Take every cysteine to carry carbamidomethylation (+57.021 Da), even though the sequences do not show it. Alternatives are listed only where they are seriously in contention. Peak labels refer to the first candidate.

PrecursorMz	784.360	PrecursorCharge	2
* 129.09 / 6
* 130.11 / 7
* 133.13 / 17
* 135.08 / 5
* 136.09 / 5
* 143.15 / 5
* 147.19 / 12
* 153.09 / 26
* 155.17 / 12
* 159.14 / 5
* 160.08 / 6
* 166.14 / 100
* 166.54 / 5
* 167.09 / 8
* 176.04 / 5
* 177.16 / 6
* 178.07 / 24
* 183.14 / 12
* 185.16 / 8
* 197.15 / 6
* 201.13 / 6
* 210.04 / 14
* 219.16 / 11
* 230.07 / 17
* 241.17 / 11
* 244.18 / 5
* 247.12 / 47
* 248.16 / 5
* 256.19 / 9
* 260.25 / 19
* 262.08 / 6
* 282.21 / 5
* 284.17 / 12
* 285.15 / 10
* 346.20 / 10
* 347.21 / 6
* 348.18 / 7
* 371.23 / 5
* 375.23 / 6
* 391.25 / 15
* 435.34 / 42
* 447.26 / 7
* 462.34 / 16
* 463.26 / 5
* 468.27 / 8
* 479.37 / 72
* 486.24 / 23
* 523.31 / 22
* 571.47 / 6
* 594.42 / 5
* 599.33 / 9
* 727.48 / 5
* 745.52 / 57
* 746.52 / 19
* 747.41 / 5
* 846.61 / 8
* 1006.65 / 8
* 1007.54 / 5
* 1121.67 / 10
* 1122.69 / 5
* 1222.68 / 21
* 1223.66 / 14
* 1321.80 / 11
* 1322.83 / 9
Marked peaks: [(745.52, "y6"), (247.12, "b2"), (1222.68, "y10"), (260.25, "y2"), (746.52, "y6 iso1"), (462.34, "y4"), (1223.66, "y10 iso1"), (147.19, "y1"), (1321.80, "y11"), (219.16, "a2"), (1121.67, "y9"), (346.20, "b3"), (1322.83, "y11 iso1"), (1006.65, "y8"), (846.61, "y7"), (130.11, "y1-NH3"), (447.26, "b4"), (129.09, "y1-H2O"), (375.23, "y3"), (159.14, "immonium W"), (463.26, "y4 iso1"), (1122.69, "y9 iso1"), (727.48, "y6-H2O"), (1007.54, "y8 iso1")]
Best match: VM(+15.99)VTDCTPWSDIK - firm, 99%
Mods: oxidation on M2
Elemental formula: C67H106N16O23S2
Calculated mass: 1566.7058 Da
Observed mass: 1566.705 Da
Stretches of unproven order: V1-M2, P8-W9

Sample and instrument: Cleaved with trypsin. Ion dissociation was performed by HCD. Fragment tolerance: 0.5 m/z.